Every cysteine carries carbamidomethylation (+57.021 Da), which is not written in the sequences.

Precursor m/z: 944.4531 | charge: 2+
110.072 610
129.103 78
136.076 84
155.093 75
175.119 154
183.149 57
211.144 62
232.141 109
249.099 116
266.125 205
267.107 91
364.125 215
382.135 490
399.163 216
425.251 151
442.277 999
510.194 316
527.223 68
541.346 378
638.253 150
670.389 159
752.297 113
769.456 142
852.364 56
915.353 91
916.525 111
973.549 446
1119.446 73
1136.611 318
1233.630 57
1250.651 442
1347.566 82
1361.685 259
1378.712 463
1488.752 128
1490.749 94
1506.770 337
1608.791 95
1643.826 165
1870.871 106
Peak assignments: 442.277 is y4+, 110.072 is imm(H), 382.135 is b3+, 1378.712 is y12+, 973.549 is y9+, 1250.651 is y11+, 541.346 is y5+, 1506.770 is y13+, 1136.611 is y10+, 510.194 is b4+, 1361.685 is y12-NH3+, 364.125 is b3-H2O+, 266.125 is int(HQ), 1643.826 is y14+, 670.389 is y6+, 175.119 is y1+, 425.251 is y4-NH3+, 638.253 is b5+, 769.456 is y7+, 1488.752 is y13-H2O+, 249.099 is int(EH-H2O), 752.297 is b6+, 916.525 is y8+, 232.141 is y2+, 267.107 is int(EH), 915.353 is b7+, 136.076 is imm(Y), 1347.566 is b11+, 1119.446 is b9+, 211.144 is int(PI), 1233.630 is y11-NH3+, 183.149 is int(PI-CO)
Candidate peptides:
1. DEHQQNYGFVEVPIGR, probability 99%
Calculated monoisotopic mass: 1886.8911 Da | Share of listed intensity explained: 91% | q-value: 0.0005 | Precursor neutral mass: 1886.892 Da | Order taken from the database: D1-E2, P13-I14

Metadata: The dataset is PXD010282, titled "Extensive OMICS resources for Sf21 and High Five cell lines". Species in the dataset: Spodoptera frugiperda and Trichoplusia ni. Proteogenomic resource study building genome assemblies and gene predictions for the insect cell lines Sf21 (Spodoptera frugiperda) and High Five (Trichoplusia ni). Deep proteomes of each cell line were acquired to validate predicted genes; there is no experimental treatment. Conditions of this sample: strain: Sf21; material: cells; extract: tryptic peptides, high pH reversed-phase prefractionated; method: MaxQuant Andromeda peak list, HCD FTMS. Enzymatic digestion was performed using trypsin. The software merged each recognised isotope cluster into one peak at charge 1.